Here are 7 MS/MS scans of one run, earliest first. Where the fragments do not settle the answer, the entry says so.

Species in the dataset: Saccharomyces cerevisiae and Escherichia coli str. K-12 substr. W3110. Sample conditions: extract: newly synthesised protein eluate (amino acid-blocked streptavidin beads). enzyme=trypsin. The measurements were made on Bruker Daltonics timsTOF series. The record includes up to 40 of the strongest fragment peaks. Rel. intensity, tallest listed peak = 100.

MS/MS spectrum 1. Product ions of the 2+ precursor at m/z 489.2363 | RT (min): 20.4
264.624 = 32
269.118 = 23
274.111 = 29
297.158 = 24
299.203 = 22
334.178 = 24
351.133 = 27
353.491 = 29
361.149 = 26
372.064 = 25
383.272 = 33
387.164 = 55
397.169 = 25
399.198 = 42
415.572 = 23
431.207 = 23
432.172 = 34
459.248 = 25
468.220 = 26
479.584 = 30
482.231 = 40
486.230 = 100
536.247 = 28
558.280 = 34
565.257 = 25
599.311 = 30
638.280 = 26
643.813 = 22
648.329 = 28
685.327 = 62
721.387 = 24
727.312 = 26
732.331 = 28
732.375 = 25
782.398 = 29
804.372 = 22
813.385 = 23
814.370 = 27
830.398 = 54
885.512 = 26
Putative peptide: FGSSISGSHV 0.90
Intensity explained: 22%; Cleavages seen: 4 of 9; Species: Escherichia coli; Measured neutral mass: 976.458 Da; Termini: one end was not made by the enzyme
Fragment matches:
264.624 = 32 n/a
269.118 = 23 n/a
274.111 = 29 n/a
297.158 = 24 n/a
299.203 = 22 n/a
334.178 = 24 n/a
351.133 = 27 n/a
353.491 = 29 n/a
361.149 = 26 b4-H2O
372.064 = 25 n/a
383.272 = 33 n/a
387.164 = 55 n/a
397.169 = 25 n/a
399.198 = 42 y4
415.572 = 23 n/a
431.207 = 23 n/a
432.172 = 34 n/a
459.248 = 25 n/a
468.220 = 26 y5-H2O
479.584 = 30 n/a
482.231 = 40 n/a
486.230 = 100 y5
536.247 = 28 n/a
558.280 = 34 n/a
565.257 = 25 n/a
599.311 = 30 y6
638.280 = 26 n/a
643.813 = 22 n/a
648.329 = 28 n/a
685.327 = 62 n/a
721.387 = 24 n/a
727.312 = 26 n/a
732.331 = 28 n/a
732.375 = 25 n/a
782.398 = 29 n/a
804.372 = 22 n/a
813.385 = 23 n/a
814.370 = 27 n/a
830.398 = 54 y9
885.512 = 26 n/a

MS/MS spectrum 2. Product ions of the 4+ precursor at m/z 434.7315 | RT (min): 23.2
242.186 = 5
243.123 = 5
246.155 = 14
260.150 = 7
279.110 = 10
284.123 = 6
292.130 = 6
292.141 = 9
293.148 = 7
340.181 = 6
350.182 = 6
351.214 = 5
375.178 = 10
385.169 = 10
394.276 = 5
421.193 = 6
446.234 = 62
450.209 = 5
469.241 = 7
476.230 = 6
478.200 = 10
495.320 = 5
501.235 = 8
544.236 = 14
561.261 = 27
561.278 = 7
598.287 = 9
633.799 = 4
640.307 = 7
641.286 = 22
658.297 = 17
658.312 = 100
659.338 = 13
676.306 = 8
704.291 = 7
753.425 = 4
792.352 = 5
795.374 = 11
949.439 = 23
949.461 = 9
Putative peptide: FVLLKGEPGHPDAEAR 0.90
Intensity explained: 59%; Cleavages seen: 6 of 15; Species: Escherichia coli; Measured neutral mass: 1734.897 Da; Termini: one end was not made by the enzyme
Fragment matches:
242.186 = 5 internal-LK
243.123 = 5 n/a
246.155 = 14 y2
260.150 = 7 n/a
279.110 = 10 n/a
284.123 = 6 internal-GEP
292.130 = 6 n/a
292.141 = 9 internal-PGH
293.148 = 7 n/a
340.181 = 6 n/a
350.182 = 6 n/a
351.214 = 5 n/a
375.178 = 10 n/a
385.169 = 10 n/a
394.276 = 5 n/a
421.193 = 6 n/a
446.234 = 62 y4
450.209 = 5 n/a
469.241 = 7 n/a
476.230 = 6 n/a
478.200 = 10 n/a
495.320 = 5 n/a
501.235 = 8 n/a
544.236 = 14 y5-NH3
561.261 = 27 y5
561.278 = 7 n/a
598.287 = 9 n/a
633.799 = 4 n/a
640.307 = 7 y6-H2O
641.286 = 22 y6-NH3
658.297 = 17 n/a
658.312 = 100 y6
659.338 = 13 n/a
676.306 = 8 n/a
704.291 = 7 n/a
753.425 = 4 n/a
792.352 = 5 n/a
795.374 = 11 y7
949.439 = 23 y9
949.461 = 9 n/a

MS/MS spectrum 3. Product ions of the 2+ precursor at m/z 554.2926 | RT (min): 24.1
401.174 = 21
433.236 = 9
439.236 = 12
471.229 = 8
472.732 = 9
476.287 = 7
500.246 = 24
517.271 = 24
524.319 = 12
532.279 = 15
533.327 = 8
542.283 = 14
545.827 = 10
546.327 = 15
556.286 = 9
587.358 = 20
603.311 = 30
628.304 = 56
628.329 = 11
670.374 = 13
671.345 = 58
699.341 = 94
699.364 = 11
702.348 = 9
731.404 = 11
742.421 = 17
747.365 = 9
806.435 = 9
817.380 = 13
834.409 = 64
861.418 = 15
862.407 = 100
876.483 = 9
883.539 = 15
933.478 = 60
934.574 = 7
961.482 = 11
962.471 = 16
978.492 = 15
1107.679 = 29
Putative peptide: REDVQAYVK 0.99
Intensity explained: 47%; Cleavages seen: 5 of 8; Species: Escherichia coli; Measured neutral mass: 1106.571 Da; Termini: one end was not made by the enzyme
Fragment matches:
401.174 = 21 b3
433.236 = 9 n/a
439.236 = 12 n/a
471.229 = 8 n/a
472.732 = 9 n/a
476.287 = 7 n/a
500.246 = 24 b4
517.271 = 24 n/a
524.319 = 12 n/a
532.279 = 15 n/a
533.327 = 8 n/a
542.283 = 14 n/a
545.827 = 10 n/a
546.327 = 15 n/a
556.286 = 9 n/a
587.358 = 20 n/a
603.311 = 30 n/a
628.304 = 56 b5
628.329 = 11 n/a
670.374 = 13 n/a
671.345 = 58 a6
699.341 = 94 b6
699.364 = 11 n/a
702.348 = 9 n/a
731.404 = 11 n/a
742.421 = 17 n/a
747.365 = 9 n/a
806.435 = 9 n/a
817.380 = 13 n/a
834.409 = 64 a7
861.418 = 15 n/a
862.407 = 100 b7
876.483 = 9 n/a
883.539 = 15 n/a
933.478 = 60 n/a
934.574 = 7 n/a
961.482 = 11 n/a
962.471 = 16 n/a
978.492 = 15 n/a
1107.679 = 29 n/a

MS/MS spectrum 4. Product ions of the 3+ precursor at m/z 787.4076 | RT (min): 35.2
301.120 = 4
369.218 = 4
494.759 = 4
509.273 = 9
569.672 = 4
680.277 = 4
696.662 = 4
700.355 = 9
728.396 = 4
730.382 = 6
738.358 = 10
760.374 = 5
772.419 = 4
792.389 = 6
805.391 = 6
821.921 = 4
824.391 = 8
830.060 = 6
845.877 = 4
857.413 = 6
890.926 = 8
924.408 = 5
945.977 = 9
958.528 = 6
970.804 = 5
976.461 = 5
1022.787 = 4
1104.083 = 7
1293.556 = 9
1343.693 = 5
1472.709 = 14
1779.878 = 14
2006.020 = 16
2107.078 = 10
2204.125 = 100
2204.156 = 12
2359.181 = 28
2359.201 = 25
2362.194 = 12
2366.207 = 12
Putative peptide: GVPTLIAVHPENDPKGEGM(+15.99)AIAK 0.90
Intensity explained: 44%; Cleavages seen: 8 of 22; Species: Escherichia coli; Measured neutral mass: 2359.201 Da; Termini: one end was not made by the enzyme
Fragment matches:
301.120 = 4 n/a
369.218 = 4 n/a
494.759 = 4 n/a
509.273 = 9 y10++
569.672 = 4 n/a
680.277 = 4 n/a
696.662 = 4 n/a
700.355 = 9 n/a
728.396 = 4 y8-CH4SO
730.382 = 6 n/a
738.358 = 10 n/a
760.374 = 5 n/a
772.419 = 4 n/a
792.389 = 6 y8
805.391 = 6 y15++
821.921 = 4 n/a
824.391 = 8 n/a
830.060 = 6 n/a
845.877 = 4 n/a
857.413 = 6 n/a
890.926 = 8 n/a
924.408 = 5 n/a
945.977 = 9 n/a
958.528 = 6 n/a
970.804 = 5 n/a
976.461 = 5 n/a
1022.787 = 4 n/a
1104.083 = 7 n/a
1293.556 = 9 n/a
1343.693 = 5 b13
1472.709 = 14 y14
1779.878 = 14 y17
2006.020 = 16 y19
2107.078 = 10 y20
2204.125 = 100 y21
2204.156 = 12 n/a
2359.181 = 28 n/a
2359.201 = 25 n/a
2362.194 = 12 n/a
2366.207 = 12 n/a

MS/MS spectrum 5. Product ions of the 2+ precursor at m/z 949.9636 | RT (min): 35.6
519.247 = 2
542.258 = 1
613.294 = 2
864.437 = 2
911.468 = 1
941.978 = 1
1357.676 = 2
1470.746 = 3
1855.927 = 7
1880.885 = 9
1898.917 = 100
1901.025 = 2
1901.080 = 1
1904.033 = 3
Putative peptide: (+43.01)-QQEIAFTDKLYAADSR 0.40
Measured neutral mass: 1897.913 Da
Fragment matches:
519.247 = 2 y5
542.258 = 1 b4
613.294 = 2 b5
864.437 = 2 y15++
911.468 = 1 n/a
941.978 = 1 n/a
1357.676 = 2 y12
1470.746 = 3 y13
1855.927 = 7 n/a
1880.885 = 9 n/a
1898.917 = 100 parent
1901.025 = 2 n/a
1901.080 = 1 n/a
1904.033 = 3 n/a

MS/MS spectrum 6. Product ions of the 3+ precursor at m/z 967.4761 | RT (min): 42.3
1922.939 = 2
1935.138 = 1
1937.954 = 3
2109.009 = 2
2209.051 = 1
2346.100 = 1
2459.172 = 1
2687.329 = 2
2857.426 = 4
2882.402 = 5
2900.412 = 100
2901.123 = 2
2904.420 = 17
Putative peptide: not identified
Measured neutral mass: 2899.406 Da

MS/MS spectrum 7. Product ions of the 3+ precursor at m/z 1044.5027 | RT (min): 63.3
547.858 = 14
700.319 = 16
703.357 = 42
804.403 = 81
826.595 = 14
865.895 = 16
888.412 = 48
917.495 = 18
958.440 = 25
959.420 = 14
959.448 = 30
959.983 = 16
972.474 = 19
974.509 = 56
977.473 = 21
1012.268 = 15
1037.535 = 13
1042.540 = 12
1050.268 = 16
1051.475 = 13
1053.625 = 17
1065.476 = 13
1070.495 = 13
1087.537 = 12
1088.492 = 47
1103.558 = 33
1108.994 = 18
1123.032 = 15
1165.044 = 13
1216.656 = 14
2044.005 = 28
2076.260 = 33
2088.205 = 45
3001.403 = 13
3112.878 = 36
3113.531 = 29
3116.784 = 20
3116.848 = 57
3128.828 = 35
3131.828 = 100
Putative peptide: GVC(+57.02)TLEDLAEQGIDDLADIEGLTDEKAGAL 0.90
Intensity explained: 38%; Cleavages seen: 9 of 29; Species: Escherichia coli; Measured neutral mass: 3130.486 Da; Termini: one end was not made by the enzyme
Fragment matches:
547.858 = 14 n/a
700.319 = 16 n/a
703.357 = 42 y7
804.403 = 81 y8
826.595 = 14 n/a
865.895 = 16 n/a
888.412 = 48 b8
917.495 = 18 y9
958.440 = 25 n/a
959.420 = 14 n/a
959.448 = 30 b9
959.983 = 16 n/a
972.474 = 19 n/a
974.509 = 56 y10
977.473 = 21 n/a
1012.268 = 15 n/a
1037.535 = 13 n/a
1042.540 = 12 n/a
1050.268 = 16 n/a
1051.475 = 13 n/a
1053.625 = 17 n/a
1065.476 = 13 n/a
1070.495 = 13 b10-H2O
1087.537 = 12 n/a
1088.492 = 47 b10
1103.558 = 33 y11
1108.994 = 18 n/a
1123.032 = 15 n/a
1165.044 = 13 n/a
1216.656 = 14 y12
2044.005 = 28 y20
2076.260 = 33 n/a
2088.205 = 45 n/a
3001.403 = 13 n/a
3112.878 = 36 n/a
3113.531 = 29 n/a
3116.784 = 20 n/a
3116.848 = 57 n/a
3128.828 = 35 n/a
3131.828 = 100 n/a